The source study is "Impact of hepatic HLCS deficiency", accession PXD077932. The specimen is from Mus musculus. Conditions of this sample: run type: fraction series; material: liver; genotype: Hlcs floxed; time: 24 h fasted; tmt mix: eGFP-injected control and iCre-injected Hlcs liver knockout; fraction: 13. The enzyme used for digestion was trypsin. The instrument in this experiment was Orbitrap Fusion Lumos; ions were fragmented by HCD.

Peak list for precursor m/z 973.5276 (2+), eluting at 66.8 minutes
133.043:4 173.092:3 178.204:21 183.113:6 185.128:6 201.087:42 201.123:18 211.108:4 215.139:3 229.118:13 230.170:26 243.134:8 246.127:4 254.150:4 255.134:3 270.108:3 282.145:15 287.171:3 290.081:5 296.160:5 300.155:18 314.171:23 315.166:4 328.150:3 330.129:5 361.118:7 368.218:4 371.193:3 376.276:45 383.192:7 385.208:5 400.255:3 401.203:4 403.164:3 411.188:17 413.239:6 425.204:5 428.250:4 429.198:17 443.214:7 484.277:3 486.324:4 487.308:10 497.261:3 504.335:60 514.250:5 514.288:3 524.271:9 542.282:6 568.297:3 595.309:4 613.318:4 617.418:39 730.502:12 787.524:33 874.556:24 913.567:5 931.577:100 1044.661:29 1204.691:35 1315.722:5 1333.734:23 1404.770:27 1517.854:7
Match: EVAELAEC[+57.0215]IGSGLIQK[+229.1629]
Posterior probability: 99%
Other possibilities: -
PTMs: carbamidomethylation on C8 and a TMT 6/10/11-plex tag on K16 | Theoretical neutral mass: 1945.0393 Da | Intensity explained: 89% | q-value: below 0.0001 | Neutral mass: 1945.041 Da | Residues the ladder does not order: E1-V2
What each peak is: 133.043 [imm(C(cam))], 173.092 [internal AE-CO], 185.128 [internal LA], 201.087 [internal AE], 201.123 [a2], 211.108 [b2-H2O], 215.139 [internal EL-CO], 229.118 [b2], 230.170 [cleaved tag], 243.134 [internal EL], 282.145 [b3-H2O], 290.081 [internal EC[+57.0215]], 296.160 [internal AEL-H2O], 300.155 [b3], 314.171 [internal AEL], 315.166 [internal IGSG], 361.118 [internal AEC[+57.0215]], 376.276 [y1], 385.208 [internal AELA], 401.203 [a4], 403.164 [internal EC[+57.0215]I], 411.188 [b4-H2O], 413.239 [internal VAEL], 429.198 [b4], 443.214 [internal ELAE], 486.324 [y2-H2O], 487.308 [y2-NH3], 504.335 [y2], 514.288 [a5], 524.271 [b5-H2O], 542.282 [b5], 595.309 [b6-H2O], 613.318 [b6], 617.418 [y3], 730.502 [y4], 787.524 [y5], 874.556 [y6], 913.567 [y7-H2O], 931.577 [y7], 1044.661 [y8], 1204.691 [y9], 1315.722 [y10-H2O], 1333.734 [y10], 1404.770 [y11], 1517.854 [y12]